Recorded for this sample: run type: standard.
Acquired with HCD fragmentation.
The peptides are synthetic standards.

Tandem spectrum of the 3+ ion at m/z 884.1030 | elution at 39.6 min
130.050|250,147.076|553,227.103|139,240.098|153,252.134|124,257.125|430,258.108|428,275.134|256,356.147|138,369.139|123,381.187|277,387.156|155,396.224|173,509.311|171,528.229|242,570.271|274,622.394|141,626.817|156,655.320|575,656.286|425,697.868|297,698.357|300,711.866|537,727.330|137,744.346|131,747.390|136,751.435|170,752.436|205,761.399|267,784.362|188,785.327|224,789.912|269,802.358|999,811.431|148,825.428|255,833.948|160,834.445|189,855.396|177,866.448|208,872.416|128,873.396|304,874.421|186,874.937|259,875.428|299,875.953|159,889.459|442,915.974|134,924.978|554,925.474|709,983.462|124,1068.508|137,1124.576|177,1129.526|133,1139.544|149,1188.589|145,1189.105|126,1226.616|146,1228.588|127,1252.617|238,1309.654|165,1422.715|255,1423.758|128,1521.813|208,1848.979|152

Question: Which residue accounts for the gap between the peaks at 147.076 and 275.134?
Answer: The spacing comes out at 128.058. That corresponds to glutamine (Q), residue mass 128.059.

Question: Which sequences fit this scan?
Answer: PEEGLEARGEALGLVGAQAPATEEQQ - 99%

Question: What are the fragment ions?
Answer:
- y1-NH3+, 130.050
- y1+, 147.076
- b2+, 227.103
- y2-H2O+, 257.125
- y2-NH3+, 258.108
- y2+, 275.134
- b3+, 356.147
- y3-NH3+, 387.156
- int PATEE, 528.229
- b11++, 570.271
- b12++, 626.817
- b13++, 655.320
- int PATEEQ, 656.286
- b14++, 711.866
- b15++, 761.399
- y7-NH3+, 785.327
- b16++, 789.912
- y7+, 802.358
- b17++, 825.428
- y8-H2O+, 855.396
- y8+, 873.396
- b18++, 889.459
- b19-H2O++, 915.974
- b19++, 924.978
- b19++ iso1, 925.474
- b10+, 1068.508
- y11+, 1129.526
- b11+, 1139.544
- b24++, 1188.589
- y12+, 1228.588
- b12+, 1252.617
- b13+, 1309.654
- b14+, 1422.715
- b15+, 1521.813